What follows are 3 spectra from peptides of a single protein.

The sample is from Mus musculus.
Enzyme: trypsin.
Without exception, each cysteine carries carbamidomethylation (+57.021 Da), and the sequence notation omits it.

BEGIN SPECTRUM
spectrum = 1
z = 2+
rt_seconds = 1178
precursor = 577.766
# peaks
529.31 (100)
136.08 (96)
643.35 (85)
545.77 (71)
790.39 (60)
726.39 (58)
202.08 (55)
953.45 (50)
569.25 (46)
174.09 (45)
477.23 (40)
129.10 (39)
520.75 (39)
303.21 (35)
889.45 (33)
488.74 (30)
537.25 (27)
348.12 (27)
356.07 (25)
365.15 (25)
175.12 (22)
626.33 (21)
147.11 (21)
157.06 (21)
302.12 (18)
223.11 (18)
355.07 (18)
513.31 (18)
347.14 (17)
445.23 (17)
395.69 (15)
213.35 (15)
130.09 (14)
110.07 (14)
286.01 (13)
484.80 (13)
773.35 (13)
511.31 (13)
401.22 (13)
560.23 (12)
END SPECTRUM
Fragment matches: 129.10 is y1-H2O, 130.09 is y1-NH3, 136.08 is imm Y, 147.11 is y1, 174.09 is a2, 202.08 is b2, 303.21 is y2, 347.14 is b3-H2O, 348.12 is b3-NH3, 365.15 is b3, 395.69 is y6(2+), 445.23 is y7-CH4SO(2+), 477.23 is y7(2+), 488.74 is y8-CH4SO(2+), 520.75 is y8(2+), 529.31 is y4, 545.77 is parent-CH4SO(2+), 569.25 is parent-NH3(2+), 626.33 is y5-NH3, 643.35 is y5, 726.39 is y6-CH4SO, 773.35 is y6-NH3, 790.39 is y6, 889.45 is y7-CH4SO, 953.45 is y7
What it could be:
#1 NSYM[Oxidation]NPERK: 0.99

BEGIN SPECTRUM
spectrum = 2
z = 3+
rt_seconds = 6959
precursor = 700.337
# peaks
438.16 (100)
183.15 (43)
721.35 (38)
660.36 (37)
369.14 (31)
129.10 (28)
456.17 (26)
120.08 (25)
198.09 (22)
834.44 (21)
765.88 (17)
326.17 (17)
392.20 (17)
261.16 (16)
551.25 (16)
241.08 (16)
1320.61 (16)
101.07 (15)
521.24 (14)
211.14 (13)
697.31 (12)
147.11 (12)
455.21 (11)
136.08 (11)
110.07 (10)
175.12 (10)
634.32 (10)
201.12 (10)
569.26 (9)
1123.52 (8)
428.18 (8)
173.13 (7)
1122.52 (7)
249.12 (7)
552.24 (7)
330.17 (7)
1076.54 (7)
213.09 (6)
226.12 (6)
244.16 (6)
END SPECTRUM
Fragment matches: 101.07 is imm Q, 129.10 is y1-H2O, 147.11 is y1, 173.13 is int. SL-CO, 183.15 is int. LP-CO, 201.12 is int. SL, 211.14 is int. LP, 213.09 is a2, 241.08 is b2, 261.16 is y2, 326.17 is int. PID, 330.17 is int. SLE, 369.14 is b3, 392.20 is y3, 428.18 is a4, 438.16 is b4-H2O, 455.21 is int. PIDE, 456.17 is b4, 521.24 is y4, 551.25 is b5-H2O, 569.26 is b5, 634.32 is y5, 697.31 is int. PIDENQ, 721.35 is y6, 765.88 is y13(2+), 834.44 is y7, 1076.54 is y9, 1320.61 is y11
What it could be:
#1 [Gln->pyro-Glu]-QEQSLPIDENQLSLEMNK: 0.99

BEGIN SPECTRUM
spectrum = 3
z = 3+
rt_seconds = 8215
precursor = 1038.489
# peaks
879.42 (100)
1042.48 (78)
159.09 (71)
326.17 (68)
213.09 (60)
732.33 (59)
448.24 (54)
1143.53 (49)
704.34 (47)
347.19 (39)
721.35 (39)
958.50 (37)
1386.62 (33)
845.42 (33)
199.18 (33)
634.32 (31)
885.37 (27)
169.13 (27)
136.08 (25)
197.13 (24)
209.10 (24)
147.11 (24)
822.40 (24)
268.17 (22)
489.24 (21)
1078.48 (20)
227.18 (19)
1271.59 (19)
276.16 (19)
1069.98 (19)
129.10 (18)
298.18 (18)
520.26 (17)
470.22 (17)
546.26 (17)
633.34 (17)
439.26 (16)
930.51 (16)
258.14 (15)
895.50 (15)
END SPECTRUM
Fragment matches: 129.10 is y1-H2O, 136.08 is imm Y, 147.11 is y1, 159.09 is imm W, 169.13 is int. PV-CO, 197.13 is int. PV, 199.18 is a2, 213.09 is int. PD, 227.18 is b2, 258.14 is y2-H2O, 268.17 is int. PVA, 276.16 is y2, 326.17 is int. LPD, 347.19 is y3, 439.26 is b4, 448.24 is y4, 489.24 is int. PDIY, 520.26 is int. IYGW, 546.26 is int. PDIYG, 634.32 is y5, 721.35 is y6, 732.33 is int. PDIYGW, 822.40 is y7, 879.42 is y8, 930.51 is a8, 958.50 is b8, 1042.48 is y9, 1069.98 is y19-NH3(2+), 1078.48 is y19(2+), 1143.53 is y10, 1271.59 is y11, 1386.62 is y12
What it could be:
#1 LLPDIYGWPVASDNWDQTYGTSWTAEK: 0.99

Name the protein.
Neprilysin (Mme, Q61391).

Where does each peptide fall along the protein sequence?
LLPDIYGWPVASDNWDQTYGTSWTAEK (160-186), QEQSLPIDENQLSLEMNK (258-275), NSYMNPERK (738-746).

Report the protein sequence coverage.
7% coverage, from 54 of 750 residues.